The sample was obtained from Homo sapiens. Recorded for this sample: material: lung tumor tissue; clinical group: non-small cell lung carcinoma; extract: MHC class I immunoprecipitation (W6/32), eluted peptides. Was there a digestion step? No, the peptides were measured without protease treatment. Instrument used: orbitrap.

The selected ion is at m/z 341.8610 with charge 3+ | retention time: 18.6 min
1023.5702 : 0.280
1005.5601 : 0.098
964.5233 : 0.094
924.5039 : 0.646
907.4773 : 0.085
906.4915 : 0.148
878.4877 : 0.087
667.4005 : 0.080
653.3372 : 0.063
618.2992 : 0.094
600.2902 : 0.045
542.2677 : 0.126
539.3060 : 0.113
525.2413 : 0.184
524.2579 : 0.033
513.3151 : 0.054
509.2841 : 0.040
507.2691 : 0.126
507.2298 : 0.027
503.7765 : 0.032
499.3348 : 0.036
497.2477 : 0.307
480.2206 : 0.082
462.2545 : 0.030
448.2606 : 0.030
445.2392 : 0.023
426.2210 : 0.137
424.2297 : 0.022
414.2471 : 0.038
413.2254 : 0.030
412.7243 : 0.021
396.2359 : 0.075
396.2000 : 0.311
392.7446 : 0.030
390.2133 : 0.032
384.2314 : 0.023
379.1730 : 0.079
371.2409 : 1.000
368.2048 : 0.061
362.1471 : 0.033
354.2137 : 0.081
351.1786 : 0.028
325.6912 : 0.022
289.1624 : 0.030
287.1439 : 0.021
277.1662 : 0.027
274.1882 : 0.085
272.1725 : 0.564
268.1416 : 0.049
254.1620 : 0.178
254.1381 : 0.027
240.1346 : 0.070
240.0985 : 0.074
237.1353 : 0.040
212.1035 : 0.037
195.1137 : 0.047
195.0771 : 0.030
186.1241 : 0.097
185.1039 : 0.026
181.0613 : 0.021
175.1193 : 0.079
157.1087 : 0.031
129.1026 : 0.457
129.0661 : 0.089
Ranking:
1. [-17.0265]-QQREKPRV - confident, 99%
Modified residues: cyclisation to pyroglutamate on the N-terminus | Molecular formula: C43H74N16O13 | Theoretical neutral mass: 1022.5621 Da | Share of listed intensity explained: 44% | Bonds covered: 6 of 7 | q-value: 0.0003 | Species: Homo sapiens | Neutral mass: 1022.561 Da
Interpreted peaks:
- 274.19: y2
- 371.24: y3
- 186.12: y3++
- 499.33: y4
- 392.74: y6++
- 240.10: b2
- 396.20: b3
- 525.24: b4
- 653.34: b5
- 906.49: b7
- 354.21: y3-NH3
- 384.23: y6-NH3++
- 448.26: y7-NH3++
- 379.17: b3-NH3
- 507.23: b4-H2O
- 445.24: b7-NH3++
- 212.10: a2
- 368.20: a3
- 497.25: a4
- 1023.57: prec
- 396.24: int. REK-H2O
- 414.25: int. REK